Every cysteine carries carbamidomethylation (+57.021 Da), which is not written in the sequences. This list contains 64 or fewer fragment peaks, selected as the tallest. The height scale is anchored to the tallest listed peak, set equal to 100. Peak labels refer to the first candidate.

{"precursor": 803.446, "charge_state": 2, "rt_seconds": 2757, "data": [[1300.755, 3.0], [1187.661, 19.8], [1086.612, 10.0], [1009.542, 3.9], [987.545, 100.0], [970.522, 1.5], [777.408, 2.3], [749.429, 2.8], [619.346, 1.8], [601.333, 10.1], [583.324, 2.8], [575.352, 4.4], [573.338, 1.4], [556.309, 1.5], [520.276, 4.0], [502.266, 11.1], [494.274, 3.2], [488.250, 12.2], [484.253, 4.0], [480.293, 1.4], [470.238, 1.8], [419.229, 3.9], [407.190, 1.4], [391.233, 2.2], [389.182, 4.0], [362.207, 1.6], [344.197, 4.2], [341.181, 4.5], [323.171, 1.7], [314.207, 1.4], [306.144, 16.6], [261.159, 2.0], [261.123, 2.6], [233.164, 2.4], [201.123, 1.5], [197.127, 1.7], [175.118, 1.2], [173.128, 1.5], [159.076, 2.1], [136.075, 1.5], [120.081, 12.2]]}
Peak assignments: y1 (175.118) | y5 (575.352) | y7 (777.408) | y9 (987.545) | y9++ (494.274) | y10 (1086.612) | y11 (1187.661) | y12 (1300.755) | b2 (159.076) | b3 (306.144) | b4 (419.229) | b5 (520.276) | b6 (619.346) | y9-NH3 (970.522) | b5-H2O (502.266) | b6-H2O (601.333) | a4 (391.233) | internal-VP (197.127) | internal-FI-CO (233.164) | internal-FI (261.159) | internal-FIT-H2O (344.197) | internal-FIT (362.207) | imm. F (120.081)
Proposed sequence: SAFITVPISDVTISR, probability 99%
Elemental formula: C72H120N18O23 | Calculated monoisotopic mass: 1604.8774 Da | Explained intensity: 81% | Backbone bonds with an ion: 8 of 14 | Organism: Nezara viridula | Observed mass: 1604.877 Da | Residues whose order the peaks leave open: S1-A2, P7-I8, S9-D10, V11-S14
Probable second peptide in the scan: SLILVNSDPVLSYPYPTAPHVK (3+, m/z 804.11): b2 (201.123) | b3 (314.207) | y4 (480.293) | y7 (749.429) | y9 (1009.542)

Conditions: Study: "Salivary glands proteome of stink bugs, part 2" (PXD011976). This sample is of Nezara viridula origin. Conditions of this sample: material: salivary glands; sex and stage: mature female; extract: soluble protein extract, trypsin digest. Proteins were digested with trypsin. The instrument was Q Exactive Plus.